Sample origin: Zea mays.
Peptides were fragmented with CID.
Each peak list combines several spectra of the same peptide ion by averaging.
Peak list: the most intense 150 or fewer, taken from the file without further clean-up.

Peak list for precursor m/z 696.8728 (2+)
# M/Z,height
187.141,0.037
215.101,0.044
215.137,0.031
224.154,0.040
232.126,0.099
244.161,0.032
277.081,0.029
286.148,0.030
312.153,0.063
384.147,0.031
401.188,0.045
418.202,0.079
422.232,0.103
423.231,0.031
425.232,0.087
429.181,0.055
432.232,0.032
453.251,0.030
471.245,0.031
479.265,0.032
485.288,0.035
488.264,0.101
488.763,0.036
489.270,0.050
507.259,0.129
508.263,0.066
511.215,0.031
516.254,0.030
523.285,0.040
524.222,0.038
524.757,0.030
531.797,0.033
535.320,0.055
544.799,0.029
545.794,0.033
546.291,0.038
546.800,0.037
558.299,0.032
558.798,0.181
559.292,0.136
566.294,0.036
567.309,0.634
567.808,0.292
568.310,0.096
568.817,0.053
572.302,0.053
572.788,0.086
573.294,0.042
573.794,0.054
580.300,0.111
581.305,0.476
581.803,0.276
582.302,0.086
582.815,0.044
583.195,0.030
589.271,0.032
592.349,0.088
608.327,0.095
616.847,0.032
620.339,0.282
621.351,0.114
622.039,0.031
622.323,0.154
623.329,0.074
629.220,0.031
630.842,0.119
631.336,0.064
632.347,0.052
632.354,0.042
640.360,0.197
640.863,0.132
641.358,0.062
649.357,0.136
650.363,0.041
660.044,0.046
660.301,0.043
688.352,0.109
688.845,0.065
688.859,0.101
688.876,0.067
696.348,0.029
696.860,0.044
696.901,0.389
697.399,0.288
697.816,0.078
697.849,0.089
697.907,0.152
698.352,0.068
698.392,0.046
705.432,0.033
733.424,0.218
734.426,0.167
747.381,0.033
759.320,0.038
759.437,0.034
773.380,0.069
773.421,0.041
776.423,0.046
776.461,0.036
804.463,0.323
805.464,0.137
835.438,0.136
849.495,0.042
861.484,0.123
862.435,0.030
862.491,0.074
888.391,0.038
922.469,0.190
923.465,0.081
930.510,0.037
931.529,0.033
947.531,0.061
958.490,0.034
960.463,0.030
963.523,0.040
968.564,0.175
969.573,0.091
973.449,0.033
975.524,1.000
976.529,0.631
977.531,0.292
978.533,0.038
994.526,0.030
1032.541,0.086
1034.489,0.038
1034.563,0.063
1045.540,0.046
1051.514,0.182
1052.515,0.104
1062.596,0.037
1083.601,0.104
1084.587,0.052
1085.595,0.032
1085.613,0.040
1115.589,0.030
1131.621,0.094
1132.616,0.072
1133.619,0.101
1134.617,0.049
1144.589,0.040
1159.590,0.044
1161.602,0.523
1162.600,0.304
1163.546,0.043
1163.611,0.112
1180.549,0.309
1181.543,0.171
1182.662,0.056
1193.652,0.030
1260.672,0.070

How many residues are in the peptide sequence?
It has 13 residues.

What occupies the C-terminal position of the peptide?
Asparagine, symbol N.

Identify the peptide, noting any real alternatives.
AQGLHILAGNWVN
Estimated probability: 99%

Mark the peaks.
232.126 y2, 418.202 y3, 589.271 y5, 660.301 y6, 773.380 y7, 507.259 b5, 620.339 b6, 733.424 b7, 804.463 b8, 861.484 b9, 975.524 b10, 488.264 b10 2+, 1161.602 b11, 581.305 b11 2+, 1260.672 b12, 630.842 b12 2+, 215.101 y2-NH3, 958.490 b10-NH3, 479.265 b10-H2O 2+, 1144.589 b11-NH3, 572.302 b11-H2O 2+, 572.788 b11-NH3 2+, 622.323 b12-NH3 2+, 592.349 a6, 705.432 a7, 776.461 a8, 947.531 a10, 1133.619 a11, 688.352 precursor-NH3 2+, 696.860 precursor 2+, 286.148 internal WV, 429.181 internal AGNW, 488.763 b10 2+ M+1, 508.263 b5 M+1, 573.294 b11-NH3 2+ M+1, 573.794 b11-NH3 2+ M+2, 581.803 b11 2+ M+1, 582.302 b11 2+ M+2, 621.351 b6 M+1, 631.336 b12 2+ M+1, 688.845 precursor-NH3 2+ M+1, 688.859 precursor-NH3 2+ M+1, 734.426 b7 M+1, 805.464 b8 M+1, 862.491 b9 M+1, 976.529 b10 M+1, 977.531 b10 M+2, 978.533 b10 M+3, 1134.617 a11 M+1, 1162.600 b11 M+1, 1163.611 b11 M+2

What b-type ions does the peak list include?
b5, b6, b7, b8, b9, b10, b11 and b12.

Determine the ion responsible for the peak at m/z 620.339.
m/z 620.339 corresponds to b6, i.e. the first 6 residues (AQGLHI), charge 1+.